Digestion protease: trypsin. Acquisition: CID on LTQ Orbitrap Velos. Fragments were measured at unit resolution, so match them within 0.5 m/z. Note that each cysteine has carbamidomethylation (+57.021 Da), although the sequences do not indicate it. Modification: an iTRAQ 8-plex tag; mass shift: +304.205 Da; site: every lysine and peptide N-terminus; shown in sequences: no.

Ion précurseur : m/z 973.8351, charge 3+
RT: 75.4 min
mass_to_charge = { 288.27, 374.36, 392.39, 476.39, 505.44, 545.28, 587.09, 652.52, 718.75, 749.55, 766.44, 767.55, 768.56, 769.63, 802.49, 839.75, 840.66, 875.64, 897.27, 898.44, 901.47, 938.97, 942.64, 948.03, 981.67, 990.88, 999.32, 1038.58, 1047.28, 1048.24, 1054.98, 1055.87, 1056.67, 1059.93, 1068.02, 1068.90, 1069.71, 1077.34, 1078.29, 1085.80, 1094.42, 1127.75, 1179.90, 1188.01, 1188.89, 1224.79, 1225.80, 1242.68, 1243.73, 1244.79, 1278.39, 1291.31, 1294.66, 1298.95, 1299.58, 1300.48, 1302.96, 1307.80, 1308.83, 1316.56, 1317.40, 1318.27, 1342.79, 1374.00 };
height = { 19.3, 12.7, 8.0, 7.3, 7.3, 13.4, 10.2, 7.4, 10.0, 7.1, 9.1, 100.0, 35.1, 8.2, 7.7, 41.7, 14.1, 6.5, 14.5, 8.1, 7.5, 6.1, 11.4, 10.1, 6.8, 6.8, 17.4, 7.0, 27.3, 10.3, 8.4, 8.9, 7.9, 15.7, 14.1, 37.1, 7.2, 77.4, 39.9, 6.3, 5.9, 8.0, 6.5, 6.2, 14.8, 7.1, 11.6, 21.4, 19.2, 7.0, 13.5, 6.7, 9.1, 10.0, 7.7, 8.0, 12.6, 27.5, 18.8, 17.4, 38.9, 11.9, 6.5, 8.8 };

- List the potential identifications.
  SIFDGFRDFQTETIRQEQELR [high]

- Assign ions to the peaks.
  288.27 = y(2); 392.39 = b(1); 505.44 = b(2); 545.28 = y(4); 587.09 = y(9)^2; 652.52 = b(3); 718.75 = y(17)^3; 767.55 = b(4); 768.56 = b(4) 13C; 802.49 = y(6); 839.75 = y(13)^2; 897.27 = y(14)^2; 981.67 = b(14)^2; 1059.93 = b(15)^2; 1077.34 = y(17)^2; 1127.75 = b(7); 1188.01 = b(17)^2; 1224.79 = b(8)-H2O; 1225.80 = b(8)-NH3; 1242.68 = b(8); 1243.73 = b(8) 13C; 1307.80 = b(19)-H2O^2; 1316.56 = b(19)^2